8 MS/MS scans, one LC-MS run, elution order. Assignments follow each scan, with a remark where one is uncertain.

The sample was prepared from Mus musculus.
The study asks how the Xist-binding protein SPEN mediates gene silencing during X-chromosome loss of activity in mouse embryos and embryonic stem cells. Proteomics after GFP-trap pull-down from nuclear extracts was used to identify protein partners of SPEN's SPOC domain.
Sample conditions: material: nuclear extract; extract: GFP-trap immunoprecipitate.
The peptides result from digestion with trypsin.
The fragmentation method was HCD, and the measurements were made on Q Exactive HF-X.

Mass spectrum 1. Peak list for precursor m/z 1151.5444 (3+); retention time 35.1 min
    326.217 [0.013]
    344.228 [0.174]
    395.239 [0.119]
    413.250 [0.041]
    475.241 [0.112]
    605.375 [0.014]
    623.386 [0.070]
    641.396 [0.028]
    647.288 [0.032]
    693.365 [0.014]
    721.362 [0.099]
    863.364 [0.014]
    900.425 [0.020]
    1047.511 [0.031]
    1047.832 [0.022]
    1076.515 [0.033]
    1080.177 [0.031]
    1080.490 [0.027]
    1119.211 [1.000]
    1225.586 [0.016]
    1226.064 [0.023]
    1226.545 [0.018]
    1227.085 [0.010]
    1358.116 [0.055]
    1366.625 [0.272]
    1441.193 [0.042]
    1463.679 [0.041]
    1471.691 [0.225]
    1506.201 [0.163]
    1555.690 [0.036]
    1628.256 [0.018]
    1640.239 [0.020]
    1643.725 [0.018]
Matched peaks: 475.241: y3 | 647.288: y5 | 863.364: y7 | 1643.725: y15 | 900.425: y16^2 | 1225.586: y22^2 | 1366.625: y25^2 | 1471.691: y27^2 | 344.228: b3 | 721.362: b6 | 1227.085: b23^2 | 1358.116: y25-NH3^2 | 1506.201: y28-H3PO4^2 | 326.217: b3-H2O | 413.250: b4-H3PO4 | 623.386: b6-H3PO4 | 693.365: a6
Top candidate: KSKS[+79.9663]PIPGQSYLGTERPSSVSSVHSEGDYHR
Certainty: probable

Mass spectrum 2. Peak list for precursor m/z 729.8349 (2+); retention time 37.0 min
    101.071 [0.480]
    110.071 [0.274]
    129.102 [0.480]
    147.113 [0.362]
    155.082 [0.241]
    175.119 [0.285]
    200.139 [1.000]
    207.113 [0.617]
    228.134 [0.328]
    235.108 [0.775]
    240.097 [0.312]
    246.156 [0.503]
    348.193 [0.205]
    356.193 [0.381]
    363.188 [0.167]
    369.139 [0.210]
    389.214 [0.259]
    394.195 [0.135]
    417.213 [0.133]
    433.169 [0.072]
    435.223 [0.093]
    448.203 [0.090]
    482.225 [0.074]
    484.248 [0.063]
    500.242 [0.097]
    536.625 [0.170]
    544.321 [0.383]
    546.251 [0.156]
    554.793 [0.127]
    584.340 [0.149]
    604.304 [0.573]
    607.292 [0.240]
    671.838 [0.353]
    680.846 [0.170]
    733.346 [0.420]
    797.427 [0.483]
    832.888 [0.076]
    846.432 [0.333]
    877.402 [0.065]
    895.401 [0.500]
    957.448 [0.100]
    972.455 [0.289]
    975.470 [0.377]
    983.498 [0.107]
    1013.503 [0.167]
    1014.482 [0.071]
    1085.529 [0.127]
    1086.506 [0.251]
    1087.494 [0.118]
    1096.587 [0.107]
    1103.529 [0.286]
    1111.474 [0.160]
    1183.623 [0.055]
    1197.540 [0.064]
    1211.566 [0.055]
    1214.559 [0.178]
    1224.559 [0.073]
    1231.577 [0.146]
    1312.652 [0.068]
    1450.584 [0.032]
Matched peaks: 147.113: y1 | 544.321: y5 | 895.401: y8 | 448.203: y8^2 | 1111.474: y10 | 1224.559: y11 | 235.108: b2 | 348.193: b3 | 435.223: b4 | 129.102: y1-H2O | 797.427: y8-H3PO4 | 877.402: y8-H2O | 1013.503: y10-H3PO4 | 417.213: b4-H2O | 546.251: b5-H2O | 207.113: a2 | 680.846: prec-H3PO4^2
Top candidate: SFLSEPSS[+79.9663]PGRSK
Certainty: probable
Runners-up: SFLSEPS[+79.9663]SPGRSK, unlikely
The doubt is over which residue is modified.

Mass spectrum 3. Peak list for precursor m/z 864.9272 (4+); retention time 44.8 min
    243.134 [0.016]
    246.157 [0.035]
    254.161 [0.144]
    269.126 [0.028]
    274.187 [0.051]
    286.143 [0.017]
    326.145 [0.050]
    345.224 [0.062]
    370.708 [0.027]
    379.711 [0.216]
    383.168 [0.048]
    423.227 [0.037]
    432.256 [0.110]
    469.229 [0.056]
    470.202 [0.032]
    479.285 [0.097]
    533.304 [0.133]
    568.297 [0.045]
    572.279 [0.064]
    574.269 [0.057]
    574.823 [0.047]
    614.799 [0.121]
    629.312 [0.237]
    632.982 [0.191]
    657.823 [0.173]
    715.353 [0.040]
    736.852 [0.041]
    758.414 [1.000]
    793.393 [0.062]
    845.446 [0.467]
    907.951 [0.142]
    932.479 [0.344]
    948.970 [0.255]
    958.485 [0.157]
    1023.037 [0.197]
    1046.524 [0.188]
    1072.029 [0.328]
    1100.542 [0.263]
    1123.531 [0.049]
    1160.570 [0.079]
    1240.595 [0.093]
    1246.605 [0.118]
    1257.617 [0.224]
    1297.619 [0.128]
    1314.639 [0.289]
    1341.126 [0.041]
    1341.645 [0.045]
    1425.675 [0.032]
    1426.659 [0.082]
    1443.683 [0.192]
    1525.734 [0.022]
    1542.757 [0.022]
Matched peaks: 274.187: y2 | 345.224: y3 | 432.256: y4 | 533.304: y5 | 758.414: y7 | 379.711: y7^2 | 845.446: y8 | 423.227: y8^2 | 932.479: y9 | 1046.524: y10 | 1160.570: y11 | 1257.617: y12 | 629.312: y12^2 | 1314.639: y13 | 657.823: y13^2 | 1443.683: y14 | 1542.757: y15 | 254.161: b2 | 574.269: b10^2 | 1246.605: b11 | 736.852: b13^2 | 793.393: b14^2 | 572.279: b15^3 | 1072.029: b19^2 | 1100.542: b20^2 | 370.708: y7-H2O^2 | 1240.595: y12-NH3 | 1297.619: y13-NH3 | 1425.675: y14-H2O | 1426.659: y14-NH3 | 1525.734: y15-NH3 | 479.285: b4-H3PO4 | 574.823: b11-H3PO4^2 | 614.799: b11-H2O^2 | 948.970: b17-H2O^2 | 1023.037: b19-H3PO4^2 | 1341.126: b25-H2O^2 | 243.134: int. EI | 269.126: int. GPN | 326.145: int. PNN | 383.168: int. GPNN | 469.229: int. PEIE | 568.297: int. PEIEV
Top candidate: RPRS[+79.9663]PGSNSKVPEIEVTVEGPNNSSPQTSAVR
Certainty: unlikely

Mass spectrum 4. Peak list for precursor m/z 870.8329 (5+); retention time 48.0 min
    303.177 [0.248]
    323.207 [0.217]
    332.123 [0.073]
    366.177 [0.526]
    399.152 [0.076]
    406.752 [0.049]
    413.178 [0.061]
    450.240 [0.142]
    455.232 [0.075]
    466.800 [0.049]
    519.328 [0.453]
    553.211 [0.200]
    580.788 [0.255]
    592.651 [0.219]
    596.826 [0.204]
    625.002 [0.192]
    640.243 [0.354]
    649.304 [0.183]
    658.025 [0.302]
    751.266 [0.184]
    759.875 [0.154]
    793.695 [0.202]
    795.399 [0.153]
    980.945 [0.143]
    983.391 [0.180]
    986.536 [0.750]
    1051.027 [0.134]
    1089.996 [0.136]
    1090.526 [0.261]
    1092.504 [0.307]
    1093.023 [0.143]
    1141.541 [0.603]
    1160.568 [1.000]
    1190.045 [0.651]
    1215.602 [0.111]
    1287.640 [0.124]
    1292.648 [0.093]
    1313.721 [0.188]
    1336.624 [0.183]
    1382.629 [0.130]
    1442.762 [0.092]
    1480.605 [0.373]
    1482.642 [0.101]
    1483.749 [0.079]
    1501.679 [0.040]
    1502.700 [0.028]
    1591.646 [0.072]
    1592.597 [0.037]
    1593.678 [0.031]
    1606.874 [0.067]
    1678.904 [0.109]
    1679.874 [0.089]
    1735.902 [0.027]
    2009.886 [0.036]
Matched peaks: 553.211: y5 | 640.243: y6 | 983.391: y9 | 1480.605: y14 | 1190.045: y22^2 | 793.695: y22^3 | 1336.624: y25^2 | 366.177: b3 | 1160.568: b10 | 580.788: b10^2 | 1678.904: b15 | 592.651: b16^3 | 625.002: b17^3 | 986.536: b18^2 | 658.025: b18^3 | 455.232: y5-H3PO4 | 1382.629: y14-H3PO4 | 1591.646: y15-NH3 | 1287.640: y25-H3PO4^2 | 323.207: int. PPK | 399.152: int. PEGD | 519.328: int. PPKPV
Top candidate: VHEPPREDTVPPKPVPPVPPPTQHLQPEGDVSQQSGGS[+79.9663]PR
Certainty: likely

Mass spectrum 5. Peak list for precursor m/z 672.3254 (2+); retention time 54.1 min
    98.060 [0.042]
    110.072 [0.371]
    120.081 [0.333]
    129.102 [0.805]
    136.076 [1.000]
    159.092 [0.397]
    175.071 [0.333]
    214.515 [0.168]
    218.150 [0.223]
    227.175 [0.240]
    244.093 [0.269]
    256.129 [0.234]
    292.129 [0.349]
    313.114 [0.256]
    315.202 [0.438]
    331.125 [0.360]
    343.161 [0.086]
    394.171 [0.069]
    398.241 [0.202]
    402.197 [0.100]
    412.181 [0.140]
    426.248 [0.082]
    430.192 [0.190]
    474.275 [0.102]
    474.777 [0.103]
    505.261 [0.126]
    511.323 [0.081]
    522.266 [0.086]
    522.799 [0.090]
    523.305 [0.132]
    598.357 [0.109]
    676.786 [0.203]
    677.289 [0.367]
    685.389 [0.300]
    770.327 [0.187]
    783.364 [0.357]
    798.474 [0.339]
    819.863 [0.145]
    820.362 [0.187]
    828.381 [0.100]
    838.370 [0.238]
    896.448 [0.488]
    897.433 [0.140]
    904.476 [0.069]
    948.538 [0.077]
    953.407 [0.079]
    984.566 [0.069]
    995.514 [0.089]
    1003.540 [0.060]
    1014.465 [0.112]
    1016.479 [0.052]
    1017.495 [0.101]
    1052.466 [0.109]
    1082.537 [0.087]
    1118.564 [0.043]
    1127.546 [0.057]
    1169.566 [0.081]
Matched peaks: 218.150: y2 | 315.202: y3 | 783.364: y7 | 896.448: y8 | 995.514: y9 | 175.071: b2 | 129.102: y1-H2O | 398.241: y4-H3PO4 | 511.323: y5-H3PO4 | 598.357: y6-H3PO4 | 685.389: y7-H3PO4 | 798.474: y8-H3PO4 | 984.566: y10-H3PO4 | 244.093: b3-H2O | 331.125: b4-H2O | 430.192: b5-H2O
Top candidate: SSSSVLSSLT[+79.9663]PAK
Certainty: probable

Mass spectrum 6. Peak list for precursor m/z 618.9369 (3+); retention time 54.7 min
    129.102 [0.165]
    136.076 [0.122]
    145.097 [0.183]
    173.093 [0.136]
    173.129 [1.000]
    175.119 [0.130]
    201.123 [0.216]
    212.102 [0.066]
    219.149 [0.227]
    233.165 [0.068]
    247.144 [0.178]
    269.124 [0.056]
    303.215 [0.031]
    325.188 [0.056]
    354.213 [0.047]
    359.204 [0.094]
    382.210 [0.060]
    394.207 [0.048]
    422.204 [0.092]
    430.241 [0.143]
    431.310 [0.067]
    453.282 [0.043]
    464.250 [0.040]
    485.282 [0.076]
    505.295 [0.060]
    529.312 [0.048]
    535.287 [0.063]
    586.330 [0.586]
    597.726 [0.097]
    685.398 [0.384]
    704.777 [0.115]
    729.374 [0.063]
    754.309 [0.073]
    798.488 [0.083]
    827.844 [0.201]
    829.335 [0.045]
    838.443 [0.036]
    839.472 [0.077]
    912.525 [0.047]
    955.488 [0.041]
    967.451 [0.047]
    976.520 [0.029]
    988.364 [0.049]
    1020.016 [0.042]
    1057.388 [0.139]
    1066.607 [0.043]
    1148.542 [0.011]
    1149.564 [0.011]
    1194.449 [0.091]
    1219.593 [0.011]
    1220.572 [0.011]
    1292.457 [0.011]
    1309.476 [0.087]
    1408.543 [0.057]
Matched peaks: 175.119: y1 | 1057.388: y9 | 1194.449: y10 | 597.726: y10^2 | 1309.476: y11 | 1408.543: y12 | 704.777: y12^2 | 754.309: y13^2 | 827.844: y14^2 | 201.123: b2 | 1292.457: y11-NH3 | 173.129: a2 | 136.076: imm Y
Top candidate: TVFVVDHCPYM[+15.9949]AE[-18.0106]SCR
Certainty: unlikely
Runners-up: TVFVVDHCPYM[+15.9949]AES[-18.0106]CR, unlikely
The doubt is over which residue is modified.

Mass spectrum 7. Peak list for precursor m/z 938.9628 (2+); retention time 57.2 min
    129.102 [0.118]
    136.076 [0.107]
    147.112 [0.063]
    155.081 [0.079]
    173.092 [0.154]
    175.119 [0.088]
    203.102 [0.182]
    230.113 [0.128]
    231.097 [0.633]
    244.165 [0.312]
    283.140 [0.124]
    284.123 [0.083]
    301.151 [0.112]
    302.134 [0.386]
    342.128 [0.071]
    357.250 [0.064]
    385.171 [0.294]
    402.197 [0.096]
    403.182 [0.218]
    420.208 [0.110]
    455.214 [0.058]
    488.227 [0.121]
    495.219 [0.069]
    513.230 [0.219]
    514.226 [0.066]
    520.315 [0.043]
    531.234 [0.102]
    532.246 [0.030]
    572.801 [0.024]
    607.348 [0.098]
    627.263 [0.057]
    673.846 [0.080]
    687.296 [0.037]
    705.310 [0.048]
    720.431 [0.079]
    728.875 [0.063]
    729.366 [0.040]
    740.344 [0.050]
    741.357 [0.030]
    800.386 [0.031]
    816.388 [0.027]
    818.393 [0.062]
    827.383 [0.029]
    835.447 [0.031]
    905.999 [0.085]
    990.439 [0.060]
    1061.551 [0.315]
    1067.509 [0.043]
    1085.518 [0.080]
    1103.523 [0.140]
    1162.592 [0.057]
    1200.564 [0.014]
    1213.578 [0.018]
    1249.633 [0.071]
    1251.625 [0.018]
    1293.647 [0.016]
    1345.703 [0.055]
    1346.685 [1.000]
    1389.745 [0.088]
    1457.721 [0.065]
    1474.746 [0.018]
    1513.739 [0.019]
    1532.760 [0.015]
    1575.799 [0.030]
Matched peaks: 147.112: y1 | 244.165: y2 | 357.250: y3 | 520.315: y4 | 607.348: y5 | 720.431: y6 | 835.447: y7 | 1061.551: y9 | 1162.592: y10 | 1249.633: y11 | 1346.685: y12 | 673.846: y12^2 | 1474.746: y13 | 1575.799: y14 | 231.097: b2 | 302.134: b3 | 403.182: b4 | 531.234: b5 | 129.102: y1-H2O | 572.801: y10-H2O^2 | 1457.721: y13-NH3 | 728.875: y13-H2O^2 | 729.366: y13-NH3^2 | 284.123: b3-H2O | 385.171: b4-H2O | 513.230: b5-H2O | 203.102: a2 | 155.081: int. AT-H2O | 173.092: int. AT | 230.113: int. TQ | 283.140: int. ATQ-H2O | 301.151: int. ATQ | 342.128: int. PQ[+0.9840]D | 455.214: int. PQ[+0.9840]DI | 627.263: int. PSTPQ[+0.9840]D | 705.310: int. PQ[+0.9840]DISY | 136.076: imm Y
Top candidate: TEATQPSTPQ[+0.9840]DISYLPK
Certainty: confident

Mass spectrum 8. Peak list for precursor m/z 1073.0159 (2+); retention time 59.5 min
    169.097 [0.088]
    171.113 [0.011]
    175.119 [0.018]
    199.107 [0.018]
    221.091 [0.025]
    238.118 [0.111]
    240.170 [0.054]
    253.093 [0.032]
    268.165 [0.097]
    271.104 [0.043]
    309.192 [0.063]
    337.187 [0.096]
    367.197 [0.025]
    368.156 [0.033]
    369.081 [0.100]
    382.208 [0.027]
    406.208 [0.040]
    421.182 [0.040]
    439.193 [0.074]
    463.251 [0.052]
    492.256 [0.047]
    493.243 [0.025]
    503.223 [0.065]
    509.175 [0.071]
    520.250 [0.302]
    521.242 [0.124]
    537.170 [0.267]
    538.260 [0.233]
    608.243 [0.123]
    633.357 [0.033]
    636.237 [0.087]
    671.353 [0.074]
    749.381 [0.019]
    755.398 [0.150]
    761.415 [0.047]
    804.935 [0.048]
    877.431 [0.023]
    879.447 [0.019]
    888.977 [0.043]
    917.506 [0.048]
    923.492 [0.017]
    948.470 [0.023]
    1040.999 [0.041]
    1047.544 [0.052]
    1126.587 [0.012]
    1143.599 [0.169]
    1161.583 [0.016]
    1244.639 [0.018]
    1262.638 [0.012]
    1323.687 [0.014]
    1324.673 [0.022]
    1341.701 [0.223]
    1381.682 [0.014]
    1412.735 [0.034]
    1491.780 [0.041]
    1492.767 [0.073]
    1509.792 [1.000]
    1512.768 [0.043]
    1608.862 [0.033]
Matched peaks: 463.251: y4 | 633.357: y6 | 761.415: y7 | 917.506: y9 | 1143.599: y11 | 1244.639: y12 | 1341.701: y13 | 671.353: y13^2 | 1412.735: y14 | 1509.792: y15 | 755.398: y15^2 | 1608.862: y16 | 804.935: y16^2 | 888.977: y18^2 | 369.081: b3 | 537.170: b5 | 636.237: b6 | 1323.687: y13-H2O | 1324.673: y13-NH3 | 1491.780: y15-H2O | 1492.767: y15-NH3 | 923.492: y19-H3PO4^2 | 271.104: b3-H3PO4 | 368.156: b4-H3PO4 | 439.193: b5-H3PO4 | 538.260: b6-H3PO4 | 509.175: a5 | 608.243: a6 | 169.097: int. PA | 171.113: int. AV | 199.107: int. PT | 268.165: int. PAV | 367.197: int. PAPT
Top candidate: NSS[+79.9663]PAVPAPTPEGVQAVNTTK
Certainty: probable